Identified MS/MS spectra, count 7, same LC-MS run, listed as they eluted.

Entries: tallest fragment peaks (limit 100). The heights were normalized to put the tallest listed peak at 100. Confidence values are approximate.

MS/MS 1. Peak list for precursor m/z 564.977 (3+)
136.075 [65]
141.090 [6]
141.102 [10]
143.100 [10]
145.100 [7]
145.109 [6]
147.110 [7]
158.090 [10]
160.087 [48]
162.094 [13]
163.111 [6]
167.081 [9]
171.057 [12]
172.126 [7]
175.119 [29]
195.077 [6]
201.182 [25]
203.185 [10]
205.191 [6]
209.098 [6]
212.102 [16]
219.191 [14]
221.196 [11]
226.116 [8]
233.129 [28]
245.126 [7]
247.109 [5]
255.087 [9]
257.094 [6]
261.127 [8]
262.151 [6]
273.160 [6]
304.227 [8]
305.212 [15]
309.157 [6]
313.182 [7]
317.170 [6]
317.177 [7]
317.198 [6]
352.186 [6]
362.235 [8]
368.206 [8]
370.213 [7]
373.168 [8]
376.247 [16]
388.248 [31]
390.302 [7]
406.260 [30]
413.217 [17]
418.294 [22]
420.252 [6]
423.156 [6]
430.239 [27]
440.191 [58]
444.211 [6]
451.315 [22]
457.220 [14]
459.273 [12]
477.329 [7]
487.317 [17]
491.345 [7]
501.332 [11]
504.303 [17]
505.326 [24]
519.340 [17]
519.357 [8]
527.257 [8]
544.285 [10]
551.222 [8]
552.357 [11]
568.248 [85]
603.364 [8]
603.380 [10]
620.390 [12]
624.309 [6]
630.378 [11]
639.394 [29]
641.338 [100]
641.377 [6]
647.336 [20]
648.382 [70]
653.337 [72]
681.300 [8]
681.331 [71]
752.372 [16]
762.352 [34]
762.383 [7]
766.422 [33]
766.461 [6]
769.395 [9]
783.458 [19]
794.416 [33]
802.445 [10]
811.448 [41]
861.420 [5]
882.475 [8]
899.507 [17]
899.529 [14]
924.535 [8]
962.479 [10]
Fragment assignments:
mz,ion
175.119,y1
262.151,y2
430.239,y4
544.285,y5
641.338,y6
769.395,y7
882.475,y8
406.260,b1
519.340,b2
648.382,b3
811.448,b4
924.535,b5
158.090,y1-NH3
245.126,y2-NH3
413.217,y4-NH3
527.257,y5-NH3
624.309,y6-NH3
752.372,y7-NH3
501.332,b2-H2O
630.378,b3-H2O
491.345,a2
620.390,a3
783.458,a4
309.157,int PNP
136.075,imm(Y)
305.212,tag ion
Call: [+304.2054]-TIEYLQPNPASR
Conf.: 99%

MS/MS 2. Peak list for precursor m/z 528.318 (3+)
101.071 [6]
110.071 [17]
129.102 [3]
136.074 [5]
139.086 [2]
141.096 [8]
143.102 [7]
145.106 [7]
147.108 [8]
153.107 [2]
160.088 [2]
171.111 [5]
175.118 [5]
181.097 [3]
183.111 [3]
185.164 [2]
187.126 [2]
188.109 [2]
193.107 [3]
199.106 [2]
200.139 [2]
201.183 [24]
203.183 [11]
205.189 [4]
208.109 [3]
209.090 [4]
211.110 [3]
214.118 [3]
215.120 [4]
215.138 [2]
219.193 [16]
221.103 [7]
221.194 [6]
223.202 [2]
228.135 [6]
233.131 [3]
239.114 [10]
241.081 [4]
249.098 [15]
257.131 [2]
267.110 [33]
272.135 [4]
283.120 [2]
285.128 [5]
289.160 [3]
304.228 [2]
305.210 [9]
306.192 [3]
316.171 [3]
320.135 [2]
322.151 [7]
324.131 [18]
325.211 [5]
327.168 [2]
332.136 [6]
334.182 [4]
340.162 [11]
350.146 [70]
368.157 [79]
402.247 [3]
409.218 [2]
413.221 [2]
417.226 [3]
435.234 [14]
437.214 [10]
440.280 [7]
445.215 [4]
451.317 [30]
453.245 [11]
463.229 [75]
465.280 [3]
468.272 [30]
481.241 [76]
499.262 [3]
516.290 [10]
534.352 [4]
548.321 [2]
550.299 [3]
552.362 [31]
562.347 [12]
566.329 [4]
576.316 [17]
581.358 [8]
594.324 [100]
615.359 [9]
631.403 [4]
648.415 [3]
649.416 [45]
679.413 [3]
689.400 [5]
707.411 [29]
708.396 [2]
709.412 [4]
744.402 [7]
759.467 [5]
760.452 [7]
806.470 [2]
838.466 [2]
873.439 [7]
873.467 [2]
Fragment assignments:
mz,ion
451.317,y1
552.362,y2
649.416,y3
325.211,y3++
267.110,b2
368.157,b3
481.241,b4
594.324,b5
707.411,b6
806.470,b7
516.290,b9++
534.352,y2-H2O
631.403,y3-H2O
759.467,y4-H2O
760.452,y4-NH3
249.098,b2-H2O
350.146,b3-H2O
463.229,b4-H2O
576.316,b5-H2O
689.400,b6-H2O
239.114,a2
340.162,a3
453.245,a4
566.329,a5
679.413,a6
171.111,int PT-CO
181.097,int PT-H2O
199.106,int PT
200.139,int VQ-CO
215.138,int TI
228.135,int VQ
327.168,int QPT
465.280,int HTIL
101.071,imm(Q)
110.071,imm(H)
305.210,tag ion
Call: [+42.0106]-SHTILLVQPTK[+304.2054]
Conf.: 99%
Protein: Enhancer of rudimentary homolog (Erh, P84089)

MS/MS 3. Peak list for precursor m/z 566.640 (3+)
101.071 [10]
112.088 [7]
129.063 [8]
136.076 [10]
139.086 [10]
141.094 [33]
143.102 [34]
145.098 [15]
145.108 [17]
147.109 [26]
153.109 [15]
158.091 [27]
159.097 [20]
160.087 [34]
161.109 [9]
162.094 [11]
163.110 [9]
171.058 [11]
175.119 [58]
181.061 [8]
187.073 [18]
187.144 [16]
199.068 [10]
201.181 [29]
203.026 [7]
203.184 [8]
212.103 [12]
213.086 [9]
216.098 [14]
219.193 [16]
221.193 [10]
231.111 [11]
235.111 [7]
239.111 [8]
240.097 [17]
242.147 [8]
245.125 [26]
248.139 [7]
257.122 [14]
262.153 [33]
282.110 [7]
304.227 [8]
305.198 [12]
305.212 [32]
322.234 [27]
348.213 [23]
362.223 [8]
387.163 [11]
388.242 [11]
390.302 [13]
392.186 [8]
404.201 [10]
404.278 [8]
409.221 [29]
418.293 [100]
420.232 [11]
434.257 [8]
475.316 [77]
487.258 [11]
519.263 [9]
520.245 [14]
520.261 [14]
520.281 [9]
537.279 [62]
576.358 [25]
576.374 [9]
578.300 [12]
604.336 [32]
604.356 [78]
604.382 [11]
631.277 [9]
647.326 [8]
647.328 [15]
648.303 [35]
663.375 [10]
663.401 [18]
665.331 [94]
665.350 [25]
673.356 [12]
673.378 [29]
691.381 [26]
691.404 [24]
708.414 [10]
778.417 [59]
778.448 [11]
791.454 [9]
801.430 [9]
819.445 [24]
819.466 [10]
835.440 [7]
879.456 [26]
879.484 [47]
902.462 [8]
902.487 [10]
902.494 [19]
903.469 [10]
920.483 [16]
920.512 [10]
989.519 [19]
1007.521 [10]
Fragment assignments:
mz,ion
175.119,y1
262.153,y2
409.221,y3
537.279,y4
665.331,y5
778.417,y6
879.456,y7
1007.521,y8
418.293,b1
475.316,b2
604.356,b3
691.404,b4
819.445,b5
920.512,b6
158.091,y1-NH3
245.125,y2-NH3
392.186,y3-NH3
519.263,y4-H2O
520.245,y4-NH3
647.326,y5-H2O
648.303,y5-NH3
989.519,y8-H2O
673.378,b4-H2O
801.430,b5-H2O
902.487,b6-H2O
903.469,b6-NH3
390.302,a1
576.358,a3
791.454,a5
187.073,int GE
216.098,int SQ
242.147,int LQ
257.122,int QQ
101.071,imm(Q)
305.212,tag ion
Call: [+304.2054]-LGESQTLQQFSR
Conf.: 99%
Protein: Spectrin alpha chain, non-erythrocytic 1 (Sptan1, P16546)

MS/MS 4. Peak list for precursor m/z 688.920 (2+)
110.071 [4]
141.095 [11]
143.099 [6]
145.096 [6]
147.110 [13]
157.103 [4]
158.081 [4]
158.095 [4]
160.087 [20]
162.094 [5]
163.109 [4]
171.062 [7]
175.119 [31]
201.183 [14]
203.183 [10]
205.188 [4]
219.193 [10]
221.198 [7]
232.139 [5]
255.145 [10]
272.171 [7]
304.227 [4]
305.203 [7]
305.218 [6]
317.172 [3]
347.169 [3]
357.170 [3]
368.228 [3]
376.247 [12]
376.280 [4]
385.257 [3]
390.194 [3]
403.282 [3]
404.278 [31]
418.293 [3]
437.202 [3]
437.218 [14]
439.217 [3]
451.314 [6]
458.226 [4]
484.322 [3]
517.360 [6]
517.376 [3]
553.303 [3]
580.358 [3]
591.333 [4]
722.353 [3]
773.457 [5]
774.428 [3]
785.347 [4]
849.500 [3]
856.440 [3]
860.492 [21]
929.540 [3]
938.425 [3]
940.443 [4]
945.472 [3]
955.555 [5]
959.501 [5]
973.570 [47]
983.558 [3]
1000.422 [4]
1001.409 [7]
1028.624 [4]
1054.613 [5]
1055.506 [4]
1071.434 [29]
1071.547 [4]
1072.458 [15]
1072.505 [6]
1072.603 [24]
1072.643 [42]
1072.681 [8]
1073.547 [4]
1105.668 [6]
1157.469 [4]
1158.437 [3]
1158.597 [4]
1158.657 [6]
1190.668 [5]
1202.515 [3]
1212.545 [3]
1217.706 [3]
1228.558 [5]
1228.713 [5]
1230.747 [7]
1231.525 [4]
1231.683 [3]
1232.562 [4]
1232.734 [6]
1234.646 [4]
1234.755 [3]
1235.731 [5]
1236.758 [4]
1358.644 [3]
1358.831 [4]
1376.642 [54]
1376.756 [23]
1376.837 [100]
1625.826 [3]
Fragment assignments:
mz,ion
175.119,y1
272.171,y2
385.257,y3
484.322,y4
773.457,y7
860.492,y8
973.570,y9
404.278,b1
517.360,b2
1105.668,b8
158.095,y1-NH3
255.145,y2-NH3
368.228,y3-NH3
955.555,y9-H2O
376.280,a1
1376.837,precursor
Call: [+304.2054]-VLSSTTVLPR
Conf.: 99%
Protein: Paralemmin-1 (Palm, Q9Z0P4)

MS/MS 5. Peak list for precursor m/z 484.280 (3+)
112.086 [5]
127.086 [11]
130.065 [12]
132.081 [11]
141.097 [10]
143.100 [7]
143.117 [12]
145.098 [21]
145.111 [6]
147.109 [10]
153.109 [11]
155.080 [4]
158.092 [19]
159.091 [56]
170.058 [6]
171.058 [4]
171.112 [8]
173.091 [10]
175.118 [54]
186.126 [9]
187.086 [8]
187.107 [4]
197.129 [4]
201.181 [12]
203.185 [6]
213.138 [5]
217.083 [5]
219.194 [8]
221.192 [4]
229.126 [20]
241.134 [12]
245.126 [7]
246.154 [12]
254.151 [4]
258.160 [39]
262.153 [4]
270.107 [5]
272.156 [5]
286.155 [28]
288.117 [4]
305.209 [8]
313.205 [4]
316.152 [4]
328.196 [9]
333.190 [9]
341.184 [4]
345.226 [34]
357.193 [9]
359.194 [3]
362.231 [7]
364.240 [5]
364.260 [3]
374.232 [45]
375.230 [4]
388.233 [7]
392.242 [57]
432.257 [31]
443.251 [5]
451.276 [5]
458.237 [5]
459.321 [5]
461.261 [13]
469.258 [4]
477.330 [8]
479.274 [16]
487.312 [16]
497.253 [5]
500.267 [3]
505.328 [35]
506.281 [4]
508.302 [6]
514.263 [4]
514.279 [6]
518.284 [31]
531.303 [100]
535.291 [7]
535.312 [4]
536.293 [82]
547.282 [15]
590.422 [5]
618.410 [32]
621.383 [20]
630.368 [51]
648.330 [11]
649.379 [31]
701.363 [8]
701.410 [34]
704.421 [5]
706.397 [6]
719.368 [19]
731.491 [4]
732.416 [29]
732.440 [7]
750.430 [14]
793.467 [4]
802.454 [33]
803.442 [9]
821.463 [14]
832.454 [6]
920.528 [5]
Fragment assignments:
mz,ion
175.118,y1
246.154,y2
345.226,y3
531.303,y4
630.368,y5
701.410,y6
802.454,y7
392.242,b1
479.274,b2
536.293,b3
649.379,b4
750.430,b5
821.463,b6
920.528,b7
158.092,y1-NH3
229.126,y2-NH3
328.196,y3-NH3
514.279,y4-NH3
461.261,b2-H2O
518.284,b3-H2O
732.416,b5-H2O
803.442,b6-H2O
451.276,a2
508.302,a3
621.383,a4
793.467,a6
143.117,int GL-CO
145.098,int TA-CO
155.080,int TA-H2O
171.112,int GL
173.091,int TA
258.160,int VW-CO
286.155,int VW
357.193,int AVW
359.194,int SGLT
458.237,int TAVW
112.086,imm(R-NH3)
159.091,imm(W)
305.209,tag ion
Call: [+304.2054]-SSGLTAVWVAR
Conf.: 99%
Protein: Coatomer subunit alpha (Copa, Q8CIE6)

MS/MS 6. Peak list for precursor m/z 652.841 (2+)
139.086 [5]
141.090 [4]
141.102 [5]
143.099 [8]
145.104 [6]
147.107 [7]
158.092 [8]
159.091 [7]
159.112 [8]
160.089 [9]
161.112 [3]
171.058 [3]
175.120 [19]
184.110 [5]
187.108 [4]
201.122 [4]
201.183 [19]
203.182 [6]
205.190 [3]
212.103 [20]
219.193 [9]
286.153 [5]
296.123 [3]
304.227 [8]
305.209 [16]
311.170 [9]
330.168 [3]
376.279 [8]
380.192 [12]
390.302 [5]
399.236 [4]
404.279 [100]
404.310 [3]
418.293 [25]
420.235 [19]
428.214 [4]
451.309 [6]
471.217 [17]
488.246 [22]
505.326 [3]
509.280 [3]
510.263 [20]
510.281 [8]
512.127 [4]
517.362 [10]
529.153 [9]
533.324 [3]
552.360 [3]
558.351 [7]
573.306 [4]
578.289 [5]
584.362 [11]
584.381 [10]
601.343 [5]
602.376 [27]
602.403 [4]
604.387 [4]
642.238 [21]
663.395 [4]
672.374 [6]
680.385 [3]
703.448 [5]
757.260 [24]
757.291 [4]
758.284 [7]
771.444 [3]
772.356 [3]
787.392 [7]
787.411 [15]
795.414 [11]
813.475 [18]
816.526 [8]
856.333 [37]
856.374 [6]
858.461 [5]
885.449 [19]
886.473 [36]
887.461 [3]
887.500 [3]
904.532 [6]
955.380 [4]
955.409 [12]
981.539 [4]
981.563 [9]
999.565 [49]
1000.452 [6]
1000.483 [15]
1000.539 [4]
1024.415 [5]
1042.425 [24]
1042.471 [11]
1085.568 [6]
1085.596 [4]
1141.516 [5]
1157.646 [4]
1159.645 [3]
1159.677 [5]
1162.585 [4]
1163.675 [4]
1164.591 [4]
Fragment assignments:
mz,ion
175.120,y1
510.263,y4
772.356,y6
885.449,y7
420.235,b1
533.324,b2
680.385,b3
795.414,b4
158.092,y1-NH3
505.326,a2
305.209,tag ion
Call: [+304.2054]-DLFDFSTR
Conf.: 90%
Protein: WD repeat-containing protein 18 (Wdr18, Q4VBE8)

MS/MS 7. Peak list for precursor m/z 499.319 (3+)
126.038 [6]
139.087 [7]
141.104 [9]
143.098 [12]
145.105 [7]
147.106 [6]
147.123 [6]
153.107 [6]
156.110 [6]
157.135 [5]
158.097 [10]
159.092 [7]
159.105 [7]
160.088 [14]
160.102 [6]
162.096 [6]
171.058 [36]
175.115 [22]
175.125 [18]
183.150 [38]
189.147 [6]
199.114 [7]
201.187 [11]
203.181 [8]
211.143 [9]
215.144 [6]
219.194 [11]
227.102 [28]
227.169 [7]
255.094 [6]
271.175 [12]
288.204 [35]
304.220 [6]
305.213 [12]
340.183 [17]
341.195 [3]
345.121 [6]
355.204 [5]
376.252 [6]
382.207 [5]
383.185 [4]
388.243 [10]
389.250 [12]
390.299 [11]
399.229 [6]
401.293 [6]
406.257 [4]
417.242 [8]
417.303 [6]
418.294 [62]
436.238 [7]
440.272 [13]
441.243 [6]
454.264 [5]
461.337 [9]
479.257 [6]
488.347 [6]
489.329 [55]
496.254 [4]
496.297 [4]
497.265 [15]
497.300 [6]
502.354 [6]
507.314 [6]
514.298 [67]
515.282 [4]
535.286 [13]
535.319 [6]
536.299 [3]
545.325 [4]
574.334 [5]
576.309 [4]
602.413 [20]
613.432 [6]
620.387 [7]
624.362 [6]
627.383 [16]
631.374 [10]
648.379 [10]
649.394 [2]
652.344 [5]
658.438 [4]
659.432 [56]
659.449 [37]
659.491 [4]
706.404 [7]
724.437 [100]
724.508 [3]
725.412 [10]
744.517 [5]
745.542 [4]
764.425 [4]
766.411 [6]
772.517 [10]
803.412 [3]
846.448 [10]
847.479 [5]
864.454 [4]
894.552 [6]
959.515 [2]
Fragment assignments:
mz,ion
175.115,y1
288.204,y2
417.242,y3
514.298,y4
627.383,y5
724.437,y6
894.552,y8
418.294,b1
489.329,b2
602.413,b3
659.432,b4
772.517,b5
271.175,y2-NH3
399.229,y3-H2O
496.297,y4-H2O
497.265,y4-NH3
390.299,a1
461.337,a2
183.150,int IP-CO
211.143,int IP
227.102,int PE
340.183,int LPE
305.213,tag ion
Call: [+304.2054]-LALGIPLPELR
Conf.: 95%

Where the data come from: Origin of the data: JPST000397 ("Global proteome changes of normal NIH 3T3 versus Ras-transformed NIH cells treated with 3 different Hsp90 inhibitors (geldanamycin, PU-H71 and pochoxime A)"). Derived from Mus musculus. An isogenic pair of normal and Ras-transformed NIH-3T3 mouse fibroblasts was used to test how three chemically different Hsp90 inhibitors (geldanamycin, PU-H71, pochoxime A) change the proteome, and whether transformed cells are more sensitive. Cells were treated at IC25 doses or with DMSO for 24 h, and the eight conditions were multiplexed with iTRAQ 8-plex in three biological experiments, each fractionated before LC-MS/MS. Sample details: material: cultured fibroblast cells; time: 24 h treatment; medium: DMEM with 10% fetal bovine serum; mixed in run: normal NIH-3T3 and Ras-transformed NIH-3T3 cells treated with vehicle (DMSO), geldanamycin, PU-H71 or pochoxime A. Peptides were produced with trypsin as the protease. Acquisition was done on TripleTOF 5600.